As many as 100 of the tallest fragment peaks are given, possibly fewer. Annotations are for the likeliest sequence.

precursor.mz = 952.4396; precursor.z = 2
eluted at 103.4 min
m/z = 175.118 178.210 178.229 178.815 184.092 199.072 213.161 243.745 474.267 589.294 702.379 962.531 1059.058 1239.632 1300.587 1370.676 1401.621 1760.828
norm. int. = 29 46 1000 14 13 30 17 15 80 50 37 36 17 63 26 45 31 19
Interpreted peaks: y1 at 175.118; y4 at 474.267; y5 at 589.294; y6 at 702.379; y8 at 962.531; y11 at 1239.632; y12 at 1370.676; b2-H2O at 199.072
Call: ESTSEMGGYFILN(+0.98)GIER (confidence 90%)
Mods: deamidation on N13 | Molecular formula: C82H126N20O30S | Backbone bonds with an ion: 7 of 16 | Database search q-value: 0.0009 | Residues the ladder does not order: E1-E5, G7-Y9, F10-I11, G14-E16

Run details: The origin of the sample is Arabidopsis thaliana. The sample: strain: Col-0; method: IP-MS, 140 min gradient, Orbitrap. Protein cleavage by trypsin. Method used for fragmentation: HCD.